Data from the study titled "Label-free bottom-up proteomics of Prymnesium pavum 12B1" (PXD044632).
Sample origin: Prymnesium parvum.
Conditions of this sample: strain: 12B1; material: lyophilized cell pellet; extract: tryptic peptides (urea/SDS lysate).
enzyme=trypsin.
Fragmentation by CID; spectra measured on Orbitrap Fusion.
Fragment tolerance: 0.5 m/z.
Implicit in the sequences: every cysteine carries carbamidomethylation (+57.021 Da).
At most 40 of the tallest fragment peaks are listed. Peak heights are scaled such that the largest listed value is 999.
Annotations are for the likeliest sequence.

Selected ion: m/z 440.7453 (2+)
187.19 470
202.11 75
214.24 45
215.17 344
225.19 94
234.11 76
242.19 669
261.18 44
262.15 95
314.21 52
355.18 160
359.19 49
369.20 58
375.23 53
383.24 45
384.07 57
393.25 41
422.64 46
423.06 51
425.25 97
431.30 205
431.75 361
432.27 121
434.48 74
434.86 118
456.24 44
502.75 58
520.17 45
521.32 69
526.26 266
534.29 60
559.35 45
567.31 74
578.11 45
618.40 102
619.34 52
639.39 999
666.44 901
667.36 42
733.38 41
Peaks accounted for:
- 262.15: y2 +SR
- 425.25: y3 +Y
- 526.26: y4 +T
- 639.39: y5 +I
- 242.19: b2 +LQ
- 355.18: b3 +I
- 456.24: b4 +T
- 619.34: b5 +Y
- 225.19: b2-NH3
- 214.24: a2
- 431.75: p-H2O++
Shortlist: {"LQITYSR": "99%"}
Modified residues: none
Formula: C39H65N11O12
Calculated mass: 879.4814 Da
Error: -6.1 ppm
Share of listed intensity explained: 45%
Bonds covered: 4 of 6
Protein match: C2 domain-containing protein (AB1Y20_008771, A0AB34IU58)